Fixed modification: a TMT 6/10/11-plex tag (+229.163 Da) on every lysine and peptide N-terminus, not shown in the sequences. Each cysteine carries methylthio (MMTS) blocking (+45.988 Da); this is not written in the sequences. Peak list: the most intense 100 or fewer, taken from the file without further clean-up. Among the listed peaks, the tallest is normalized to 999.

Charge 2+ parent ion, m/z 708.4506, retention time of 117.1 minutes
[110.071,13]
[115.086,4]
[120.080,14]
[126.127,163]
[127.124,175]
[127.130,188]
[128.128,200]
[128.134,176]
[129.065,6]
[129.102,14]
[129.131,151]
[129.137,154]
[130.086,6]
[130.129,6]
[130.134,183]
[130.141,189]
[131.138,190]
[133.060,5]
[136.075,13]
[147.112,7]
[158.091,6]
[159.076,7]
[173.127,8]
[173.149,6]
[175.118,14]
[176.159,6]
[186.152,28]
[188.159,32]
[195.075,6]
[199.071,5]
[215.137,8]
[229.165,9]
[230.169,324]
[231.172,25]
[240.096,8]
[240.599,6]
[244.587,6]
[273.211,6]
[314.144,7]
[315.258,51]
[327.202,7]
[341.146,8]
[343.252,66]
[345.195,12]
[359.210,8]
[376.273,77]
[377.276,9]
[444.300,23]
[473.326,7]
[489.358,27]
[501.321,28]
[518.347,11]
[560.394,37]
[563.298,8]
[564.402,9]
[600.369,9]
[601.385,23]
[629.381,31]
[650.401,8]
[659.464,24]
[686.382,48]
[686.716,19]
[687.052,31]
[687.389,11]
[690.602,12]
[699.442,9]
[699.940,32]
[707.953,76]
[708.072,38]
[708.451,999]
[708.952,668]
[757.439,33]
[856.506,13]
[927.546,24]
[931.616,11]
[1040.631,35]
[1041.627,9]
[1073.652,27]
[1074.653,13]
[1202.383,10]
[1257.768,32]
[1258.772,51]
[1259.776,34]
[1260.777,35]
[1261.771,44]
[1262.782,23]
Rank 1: LTGQQVAIK
Chance of being right: 99%
Calculated mass: 1414.8913 Da; Precursor error: -3.3 ppm; Bonds covered: 8 of 8; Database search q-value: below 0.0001; Observed mass: 1414.887 Da; Stretches of unproven order: none
Peak assignments:
reporter ion: 126.127
reporter ion: 127.124
reporter ion: 127.130
reporter ion: 128.128
reporter ion: 128.134
reporter ion: 129.131
reporter ion: 129.137
reporter ion: 130.129
reporter ion: 130.134
reporter ion: 130.141
reporter ion: 131.138
tag ion: 230.169
tag ion isotope: 231.172
internal-GQQ: 314.144
a1: 315.258
b1: 343.252
y1: 376.273
y1 isotope: 377.276
b2: 444.300
a3: 473.326
y2: 489.358
b3: 501.321
y3: 560.394
a4: 601.385
b4: 629.381
y4: 659.464
prec-18^2+: 699.442
prec-17^2+: 699.940
prec^2+: 708.451
prec^2+ isotope: 708.952
b5: 757.439
b6: 856.506
b7: 927.546
b8: 1040.631
b8 isotope: 1041.627
y8: 1073.652
y8 isotope: 1074.653

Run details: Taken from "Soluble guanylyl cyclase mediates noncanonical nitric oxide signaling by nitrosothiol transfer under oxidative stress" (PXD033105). Species in the dataset: Mus musculus and Rattus norvegicus. The enzyme used for digestion was trypsin. Acquisition instrument: Q Exactive HF.